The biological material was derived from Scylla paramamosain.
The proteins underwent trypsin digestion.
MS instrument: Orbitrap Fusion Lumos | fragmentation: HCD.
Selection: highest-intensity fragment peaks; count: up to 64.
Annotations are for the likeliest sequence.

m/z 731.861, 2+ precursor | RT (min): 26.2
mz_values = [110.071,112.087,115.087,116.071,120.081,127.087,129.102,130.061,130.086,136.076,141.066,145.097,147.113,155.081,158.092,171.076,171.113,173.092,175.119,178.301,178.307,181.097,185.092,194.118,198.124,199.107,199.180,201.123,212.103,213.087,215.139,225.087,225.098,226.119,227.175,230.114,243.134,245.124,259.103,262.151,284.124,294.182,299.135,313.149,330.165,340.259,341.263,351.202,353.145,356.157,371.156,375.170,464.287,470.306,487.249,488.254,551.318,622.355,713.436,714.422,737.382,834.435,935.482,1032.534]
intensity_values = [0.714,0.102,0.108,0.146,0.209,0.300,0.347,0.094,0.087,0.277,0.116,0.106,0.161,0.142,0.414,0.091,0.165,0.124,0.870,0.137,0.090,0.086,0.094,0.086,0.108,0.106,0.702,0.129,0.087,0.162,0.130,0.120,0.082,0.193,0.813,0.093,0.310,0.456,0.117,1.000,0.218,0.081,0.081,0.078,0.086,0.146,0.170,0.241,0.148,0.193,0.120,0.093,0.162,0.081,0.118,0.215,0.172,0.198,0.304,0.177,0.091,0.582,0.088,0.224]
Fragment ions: y1 = 147.113, y2 = 294.182, y3 = 351.202, y4 = 464.287, y5 = 551.318, y6 = 622.355, y7 = 737.382, y8 = 834.435, y9 = 935.482, y10 = 1032.534, b2 = 173.092, y1-H2O = 129.102, y1-NH3 = 130.086, b2-H2O = 155.081, b4-H2O = 299.135, a2 = 145.097, int. SGN = 259.103, int. PDA = 284.124, int. NPT = 313.149, int. SGNP = 356.157, int. PDAS = 371.156, imm. F = 120.081
First choice: ATSGNPTPDASLGFK
Match confidence: 95%
Chemical formula: C63H99N17O23
Bonds covered: 11 of 14
Measured neutral mass: 1461.707 Da
Termini: one end was not made by the enzyme
Order not fixed by the main ion series: A1-T2, S3-N5